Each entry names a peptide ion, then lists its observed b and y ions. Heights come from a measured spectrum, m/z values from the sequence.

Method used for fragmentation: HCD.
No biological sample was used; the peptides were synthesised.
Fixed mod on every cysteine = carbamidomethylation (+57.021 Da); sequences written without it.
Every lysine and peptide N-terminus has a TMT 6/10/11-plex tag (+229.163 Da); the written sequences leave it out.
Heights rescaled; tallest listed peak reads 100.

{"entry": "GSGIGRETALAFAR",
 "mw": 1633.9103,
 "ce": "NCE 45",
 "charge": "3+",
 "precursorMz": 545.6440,
 "msms": [[175.12, 100, "y1"], [246.16, 11, "y2"], [287.19, 6, "b1"], [374.22, 12, "b2"], [379.23, 8, "b6^2"], [393.22, 10, "y3"], [431.25, 50, "b3"], [443.75, 2, "b7^2"], [464.26, 18, "y4"], [494.27, 9, "b8^2"], [529.79, 16, "b9^2"], [544.33, 19, "b4"], [577.35, 10, "y5"], [586.34, 16, "b10^2"], [601.35, 10, "b5"], [621.85, 9, "b11^2"], [631.35, 1, "y12^2"], [648.38, 9, "y6"], [695.39, 1, "b12^2"], [730.91, 1, "b13^2"], [749.43, 9, "y7"], [878.47, 5, "y8"], [987.54, 2, "b8"], [1058.58, 3, "b9"]]}

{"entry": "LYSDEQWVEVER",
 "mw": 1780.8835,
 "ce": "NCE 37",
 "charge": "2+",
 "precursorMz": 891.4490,
 "msms": [[175.12, 100, "y1"], [304.16, 6, "y2"], [343.25, 75, "b1"], [403.23, 35, "y3"], [506.32, 28, "b2"], [593.35, 13, "b3"], [631.34, 12, "y5"], [708.38, 54, "b4"], [817.42, 10, "y6"], [945.48, 22, "y7"], [965.48, 80, "b6"], [1074.52, 53, "y8"], [1151.56, 20, "b7"], [1189.55, 12, "y9"], [1276.58, 25, "y10"], [1379.67, 10, "b9"], [1439.64, 41, "y11"], [1607.78, 17, "b11"]]}

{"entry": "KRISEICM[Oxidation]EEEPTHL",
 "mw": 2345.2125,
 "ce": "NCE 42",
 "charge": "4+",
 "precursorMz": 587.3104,
 "msms": [[132.10, 2, "y1"], [234.13, 4, "y4^2"], [248.51, 2, "b2^3"], [269.16, 87, "y2"], [294.22, 3, "b1^2"], [315.22, 4, "b4^3"], [358.23, 54, "b5^3"], [370.21, 14, "y3"], [372.27, 8, "b2^2"], [395.93, 12, "b6^3"], [428.81, 2, "b3^2"], [449.27, 33, "b7^3"], [467.26, 29, "y4"], [472.33, 7, "b4^2"], [498.28, 6, "b8^3"], [536.85, 100, "b5^2"], [541.30, 5, "b9^3"], [587.43, 20, "b1"], [593.39, 31, "b6^2"], [596.30, 3, "y5"], [673.40, 20, "b7^2"], [725.35, 2, "y6"], [746.92, 4, "b8^2"], [811.44, 3, "b9^2"], [854.39, 2, "y7"], [875.97, 2, "b10^2"], [1072.69, 2, "b5"]]}